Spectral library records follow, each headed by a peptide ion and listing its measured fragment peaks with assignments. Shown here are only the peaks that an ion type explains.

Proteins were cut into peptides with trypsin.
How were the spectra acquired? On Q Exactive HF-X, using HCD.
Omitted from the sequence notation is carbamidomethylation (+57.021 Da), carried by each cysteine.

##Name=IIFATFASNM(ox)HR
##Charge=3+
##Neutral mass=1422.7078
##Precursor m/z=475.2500
104.0547: 16 M immonium
120.0827: 80 F immonium
175.1216: 14 y1
199.1833: 100 a2
227.1786: 25 b2
302.1542: 22 FAT-H2O internal
312.1826: 8 y2
320.1649: 22 FAT internal
330.6526: 5 y5++
366.1713: 10 y6++
439.7072: 14 y7++
481.2250: 7 y8-H2O++
490.2310: 18 y8++
516.7448: 5 y9-H2O++
525.7499: 9 y9++
573.2662: 8 y4
596.2977: 18 y5-CH4SO
599.2877: 7 y10++
660.2966: 30 y5
667.3368: 24 y6-CH4SO
731.3355: 38 y6
814.4073: 17 y7-CH4SO
878.4062: 19 y7
915.4546: 13 y8-CH4SO
979.4553: 11 y8
Estimated confidence: confident

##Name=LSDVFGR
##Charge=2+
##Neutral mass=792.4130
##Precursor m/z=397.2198
120.0826: 2 F immonium
158.0949: 2 y1-NH3
173.1311: 100 a2
175.1215: 13 y1
201.1263: 11 b2
232.1440: 6 y2
316.1537: 3 b3
680.3448: 6 y6
Estimated confidence: fairly confident

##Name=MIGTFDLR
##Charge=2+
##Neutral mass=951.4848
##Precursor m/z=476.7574
104.0546: 32 M immonium
120.0827: 100 F immonium
158.0947: 7 y1-NH3
175.1216: 12 y1
217.1401: 53 a2
245.1351: 6 b2
288.2071: 22 y2
403.2106: 48 b4
690.3669: 3 y6-H2O
708.3776: 43 y6
821.4623: 8 y7
Estimated confidence: fairly confident

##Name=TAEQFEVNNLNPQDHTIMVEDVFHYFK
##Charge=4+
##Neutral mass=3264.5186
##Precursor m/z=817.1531
101.0730: 20 Q immonium
102.0568: 15 E immonium
110.0733: 14 H immonium
120.0827: 46 F immonium
129.1045: 18 y1-H2O
130.0883: 12 y1-NH3
136.0776: 35 Y immonium
145.0994: 77 a2
147.1149: 36 y1
173.0946: 79 b2
200.1434: 11 NL-CO internal
214.1214: 15 VN internal
215.1432: 11 TI internal
228.1375: 19 NL internal
229.0970: 24 NN internal
240.1013: 28 EQ-H2O internal
249.1277: 14 FE-CO internal
258.1121: 35 EQ internal
277.1221: 33 FE internal
302.1389: 29 b3
319.1663: 12 y7+++
342.1841: 11 NNL internal
430.2005: 19 b4
457.2550: 16 y3
577.2656: 13 b5
594.3100: 17 y4
669.3328: 18 y16+++
706.3160: 13 b6
741.3844: 21 y5
840.4554: 16 y6
955.4820: 25 y7
994.4834: 18 y16-H2O++
1003.4925: 100 y16++
1033.4662: 12 b9
1051.5160: 12 y17-H2O++
1060.5137: 54 y17++
1084.5287: 25 y8
1183.5973: 16 y9
1231.1106: 18 y20++
1314.6396: 22 y10
Estimated confidence: confident

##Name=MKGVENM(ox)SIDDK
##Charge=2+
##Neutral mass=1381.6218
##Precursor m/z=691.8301
104.0545: 6 M immonium
129.1043: 100 y1-H2O
130.0883: 6 y1-NH3
147.1154: 16 y1
260.1468: 17 b2
262.1441: 25 y2
317.1692: 5 b3
377.1718: 9 y3
388.2427: 5 a4
416.2390: 5 b4
577.2941: 5 y5
626.3097: 14 y11++
659.8246: 17 parent-CH4SO++
682.8122: 6 parent-H2O++
683.3121: 10 parent-NH3++
838.3763: 7 y7
967.4136: 10 y8
1059.5054: 16 y10-CH4SO
1106.4921: 4 y10-NH3
1121.5104: 4 b10
1123.5076: 34 y10
1236.5237: 3 b11
Estimated confidence: confident

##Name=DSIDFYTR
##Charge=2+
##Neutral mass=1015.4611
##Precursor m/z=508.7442
120.0828: 9 F immonium
136.0777: 28 Y immonium
175.0741: 24 a2
175.1217: 16 y1
203.0693: 17 b2
259.1436: 5 y2-NH3
276.1706: 9 y2
298.1444: 13 b3-H2O
439.2379: 20 y3
586.3072: 48 y4
701.3352: 100 y5
814.4219: 21 y6
Estimated confidence: confident